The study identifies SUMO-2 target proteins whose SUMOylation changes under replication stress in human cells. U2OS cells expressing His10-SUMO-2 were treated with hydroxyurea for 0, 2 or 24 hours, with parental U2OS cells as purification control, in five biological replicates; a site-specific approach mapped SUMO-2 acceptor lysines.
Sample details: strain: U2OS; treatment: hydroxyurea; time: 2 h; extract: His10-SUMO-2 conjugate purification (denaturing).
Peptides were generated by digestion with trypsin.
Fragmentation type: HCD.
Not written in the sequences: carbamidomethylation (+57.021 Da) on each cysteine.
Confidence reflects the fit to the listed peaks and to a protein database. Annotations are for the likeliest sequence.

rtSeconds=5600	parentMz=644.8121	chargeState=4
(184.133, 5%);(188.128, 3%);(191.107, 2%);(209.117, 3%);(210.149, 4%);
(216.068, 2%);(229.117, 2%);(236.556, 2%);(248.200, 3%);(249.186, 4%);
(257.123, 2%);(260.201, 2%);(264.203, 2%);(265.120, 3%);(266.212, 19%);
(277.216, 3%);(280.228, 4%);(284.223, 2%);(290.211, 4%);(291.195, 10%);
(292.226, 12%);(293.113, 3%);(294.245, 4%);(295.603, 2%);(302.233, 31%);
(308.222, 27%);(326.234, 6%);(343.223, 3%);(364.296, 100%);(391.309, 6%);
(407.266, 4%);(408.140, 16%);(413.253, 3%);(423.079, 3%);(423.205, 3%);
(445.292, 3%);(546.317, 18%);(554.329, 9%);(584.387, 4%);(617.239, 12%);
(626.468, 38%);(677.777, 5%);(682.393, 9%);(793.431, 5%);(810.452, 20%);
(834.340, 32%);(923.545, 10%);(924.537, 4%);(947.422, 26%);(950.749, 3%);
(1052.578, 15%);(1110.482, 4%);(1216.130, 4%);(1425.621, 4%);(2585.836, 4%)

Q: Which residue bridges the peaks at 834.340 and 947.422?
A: The gap is 113.082, which matches leucine or isoleucine (L/I), residue mass 113.084.

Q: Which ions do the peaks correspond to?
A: y2 at 260.201 | y3 at 407.266 | int. YED at 408.140 | int. QFF at 423.205 | y4 at 554.329 | b11++ at 677.777 | y5 at 682.393 | y6-NH3 at 793.431 | y6 at 810.452 | b7 at 834.340 | y7 at 923.545 | b8 at 947.422 | y8 at 1052.578 | b9 at 1110.482 | b12 at 1425.621

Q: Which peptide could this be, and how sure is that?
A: MNRTDSEIYEDAVELQQFFIK 0.99

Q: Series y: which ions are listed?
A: y2, y3, y4, y5, y6, y7 and y8.

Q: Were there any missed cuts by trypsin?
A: Cleavage was missed after R3, for a total of 1.

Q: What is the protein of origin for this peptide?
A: Protein polybromo-1 (PBRM1, Q86U86), residues 854 to 874.